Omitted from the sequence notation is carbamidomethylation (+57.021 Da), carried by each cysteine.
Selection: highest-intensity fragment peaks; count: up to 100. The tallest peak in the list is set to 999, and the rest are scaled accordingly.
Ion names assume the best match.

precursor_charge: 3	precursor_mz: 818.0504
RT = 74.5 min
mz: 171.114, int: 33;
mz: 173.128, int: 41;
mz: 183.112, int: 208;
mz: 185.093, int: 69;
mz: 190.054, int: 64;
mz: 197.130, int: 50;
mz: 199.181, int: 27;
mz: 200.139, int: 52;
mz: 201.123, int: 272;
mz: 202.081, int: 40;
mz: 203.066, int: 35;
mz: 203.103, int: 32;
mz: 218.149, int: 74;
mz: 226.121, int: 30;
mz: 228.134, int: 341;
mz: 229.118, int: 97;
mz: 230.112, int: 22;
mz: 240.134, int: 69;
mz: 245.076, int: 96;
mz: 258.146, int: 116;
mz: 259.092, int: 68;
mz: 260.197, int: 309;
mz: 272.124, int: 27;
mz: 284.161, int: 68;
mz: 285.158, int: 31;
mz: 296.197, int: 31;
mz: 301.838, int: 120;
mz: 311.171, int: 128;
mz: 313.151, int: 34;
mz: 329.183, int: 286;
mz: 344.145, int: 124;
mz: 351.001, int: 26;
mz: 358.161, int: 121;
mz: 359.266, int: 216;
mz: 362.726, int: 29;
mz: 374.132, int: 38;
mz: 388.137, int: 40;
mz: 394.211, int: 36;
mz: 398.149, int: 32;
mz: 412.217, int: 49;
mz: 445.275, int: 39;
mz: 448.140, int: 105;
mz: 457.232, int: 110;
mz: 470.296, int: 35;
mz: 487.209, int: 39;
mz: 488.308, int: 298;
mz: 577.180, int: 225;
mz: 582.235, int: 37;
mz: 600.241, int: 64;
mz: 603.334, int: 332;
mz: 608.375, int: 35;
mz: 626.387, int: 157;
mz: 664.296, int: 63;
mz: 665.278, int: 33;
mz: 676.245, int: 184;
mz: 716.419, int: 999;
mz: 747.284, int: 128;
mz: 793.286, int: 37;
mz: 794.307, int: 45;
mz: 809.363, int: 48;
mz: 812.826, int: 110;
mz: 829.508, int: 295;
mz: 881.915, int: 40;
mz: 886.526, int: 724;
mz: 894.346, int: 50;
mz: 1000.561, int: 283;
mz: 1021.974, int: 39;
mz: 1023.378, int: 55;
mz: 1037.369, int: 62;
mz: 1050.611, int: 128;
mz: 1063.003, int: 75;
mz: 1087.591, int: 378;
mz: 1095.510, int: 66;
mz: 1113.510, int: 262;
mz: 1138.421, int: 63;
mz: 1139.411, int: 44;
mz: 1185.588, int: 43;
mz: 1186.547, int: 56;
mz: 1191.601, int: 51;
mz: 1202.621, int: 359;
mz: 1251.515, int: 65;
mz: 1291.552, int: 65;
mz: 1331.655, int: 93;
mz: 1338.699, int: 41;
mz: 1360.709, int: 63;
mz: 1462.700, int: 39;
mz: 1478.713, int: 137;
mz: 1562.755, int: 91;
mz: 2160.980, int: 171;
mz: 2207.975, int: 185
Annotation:
int(GL)	171.114
int(VT-CO)	173.128
int(VT-H2O)	183.112
int(TT-H2O)	185.093
a3+	200.139
int(VT)	201.123
int(SN)	202.081
int(DS)	203.066
int(TT)	203.103
b3+	228.134
int(LD)	229.118
int(GVT-H2O)	240.134
int(ED)	245.076
int(GVT)	258.146
y2+	260.197
int(NGL)	285.158
b4-H2O+	311.171
b4+	329.183
int(DEV)	344.145
int(LDE)	358.161
y3+	359.266
int(DSNG)	374.132
int(MEH)	398.149
b5-H2O+	412.217
int(LDEV)	457.232
y4-H2O+	470.296
y4+	488.308
y5+	603.334
y6+	716.419
b8-H2O+	809.363
y7+	829.508
y15++	881.915
y8+	886.526
y9+	1000.561
y10+	1087.591
y11-NH3+	1185.588
y11+	1202.621
y12+	1331.655
y19-NH3+	2207.975
Potential peptides:
#1 AGVTTMEHM[+15.9949]FEDSNGLLDEVLK	confident
Chemical formula: C104H166N26O38S2 | Calculated monoisotopic mass: 2451.1298 Da | Share of listed intensity explained: 66% | Protein match: Amidohydrolase-related domain-containing protein (SMACR_05765, A0A8S8ZPP5) | Residues: 299-320 | Protein's organism: Sordaria macrospora | Neutral mass: 2451.129 Da | Residues whose order the peaks leave open: A1-V3, T5-E7, H8-F10, L21-K22

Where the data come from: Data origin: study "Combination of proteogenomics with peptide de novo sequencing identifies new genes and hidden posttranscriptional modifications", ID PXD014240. Sampled organism(s): Sordaria macrospora. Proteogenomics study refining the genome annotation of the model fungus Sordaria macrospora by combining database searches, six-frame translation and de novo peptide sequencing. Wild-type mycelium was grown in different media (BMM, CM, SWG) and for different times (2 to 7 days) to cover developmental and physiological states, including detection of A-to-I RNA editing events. Recorded for this sample: strain: R19027 (wild type); genotype: wild type; genome: PRJNA391581; material: mycelium; time: 7 days; medium: BMM liquid medium; method: trypsin digestion, pH 8. Digestion was done with trypsin.